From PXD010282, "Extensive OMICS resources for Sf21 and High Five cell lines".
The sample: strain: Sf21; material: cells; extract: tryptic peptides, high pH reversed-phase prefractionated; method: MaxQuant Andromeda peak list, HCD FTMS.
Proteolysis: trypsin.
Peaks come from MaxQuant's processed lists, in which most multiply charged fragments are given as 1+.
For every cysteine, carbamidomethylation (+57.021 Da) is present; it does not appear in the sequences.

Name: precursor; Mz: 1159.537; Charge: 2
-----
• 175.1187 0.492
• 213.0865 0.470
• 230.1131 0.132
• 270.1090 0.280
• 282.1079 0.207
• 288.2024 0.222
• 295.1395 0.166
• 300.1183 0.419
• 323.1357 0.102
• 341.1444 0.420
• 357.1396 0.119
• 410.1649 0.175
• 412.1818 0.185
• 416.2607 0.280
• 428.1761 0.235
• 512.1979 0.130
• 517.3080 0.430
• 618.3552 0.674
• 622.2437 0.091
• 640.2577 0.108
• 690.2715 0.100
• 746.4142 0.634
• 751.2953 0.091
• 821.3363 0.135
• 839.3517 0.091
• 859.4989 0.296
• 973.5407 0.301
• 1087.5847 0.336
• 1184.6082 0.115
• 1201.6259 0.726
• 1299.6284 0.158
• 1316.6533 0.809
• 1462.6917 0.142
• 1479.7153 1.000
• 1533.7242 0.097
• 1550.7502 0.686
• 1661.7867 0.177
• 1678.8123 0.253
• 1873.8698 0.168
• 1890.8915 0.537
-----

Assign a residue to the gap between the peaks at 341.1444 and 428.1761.
Observed 87.0317, residue mass 87.0320, matched to serine (S).

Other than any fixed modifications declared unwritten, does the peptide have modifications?
No modification to report.

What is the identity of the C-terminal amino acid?
Arginine [R].

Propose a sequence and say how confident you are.
- AGPDSPDQAYDNNNLQTTQIR (prob. 99%)

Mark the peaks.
{"y1": 175.1187, "internal-PD": 213.0865, "internal-QT": 230.1131, "internal-GPD": 270.1090, "internal-PDS-18": 282.1079, "y2": 288.2024, "internal-PDS": 300.1183, "b4-18": 323.1357, "b4": 341.1444, "internal-GPDS": 357.1396, "b5-18": 410.1649, "internal-PDQA": 412.1818, "y3": 416.2607, "b5": 428.1761, "internal-PDSPD": 512.1979, "y4": 517.3080, "y5": 618.3552, "b7-18": 622.2437, "b7": 640.2577, "internal-PDQAYD": 690.2715, "y6": 746.4142, "b8-17": 751.2953, "b9-18": 821.3363, "b9": 839.3517, "y7": 859.4989, "y8": 973.5407, "y9": 1087.5847, "y10-17": 1184.6082, "y10": 1201.6259, "y11-17": 1299.6284, "y11": 1316.6533, "y12-17": 1462.6917, "y12": 1479.7153, "y13-17": 1533.7242, "y13": 1550.7502, "y14-17": 1661.7867, "y14": 1678.8123, "y16-17": 1873.8698, "y16": 1890.8915}